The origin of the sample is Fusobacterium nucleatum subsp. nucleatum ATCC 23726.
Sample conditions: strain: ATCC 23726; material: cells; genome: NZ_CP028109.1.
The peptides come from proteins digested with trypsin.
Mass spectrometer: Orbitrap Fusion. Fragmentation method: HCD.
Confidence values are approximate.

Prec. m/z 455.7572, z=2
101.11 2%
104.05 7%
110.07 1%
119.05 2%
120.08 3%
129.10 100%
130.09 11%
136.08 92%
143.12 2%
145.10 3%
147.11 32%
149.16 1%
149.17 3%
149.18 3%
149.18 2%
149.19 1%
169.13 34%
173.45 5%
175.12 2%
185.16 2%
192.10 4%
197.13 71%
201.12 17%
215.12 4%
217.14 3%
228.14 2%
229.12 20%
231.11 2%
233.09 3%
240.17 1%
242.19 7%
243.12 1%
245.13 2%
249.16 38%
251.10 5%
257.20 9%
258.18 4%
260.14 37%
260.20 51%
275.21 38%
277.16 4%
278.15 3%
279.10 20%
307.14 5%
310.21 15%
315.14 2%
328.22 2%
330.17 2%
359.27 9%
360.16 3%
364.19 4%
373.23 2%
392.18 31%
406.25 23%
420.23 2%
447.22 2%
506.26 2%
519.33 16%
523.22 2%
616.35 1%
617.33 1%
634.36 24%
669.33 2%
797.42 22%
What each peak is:
147.11	y1 +K
275.21	y2 +K
406.25	y3 +M
519.33	y4 +I
634.36	y5 +D
797.42	y6 +Y
277.16	b2 +IY
392.18	b3 +D
129.10	y1-H2O
130.09	y1-NH3
257.20	y2-H2O
258.18	y2-NH3
616.35	y5-H2O
617.33	y5-NH3
249.16	a2
364.19	a3
201.12	int. DI-CO
217.14	int. IM-CO
229.12	int. DI
245.13	int. IM
251.10	int. YD-CO
260.14	int. MK
279.10	int. YD
360.16	int. DIM
373.23	int. IMK
523.22	int. YDIM
101.11	imm. K
104.05	imm. M
136.08	imm. Y
Proposed sequence: IYDIMKK
Probability: 99%
Modified residues: none
Formula: C42H71N9O11S
Calculated mass: 909.4994 Da
Precursor mass error: +0.5 ppm
Cleavages seen: 6 of 6
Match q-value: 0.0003
Species: Fusobacterium nucleatum
Order taken from the database: none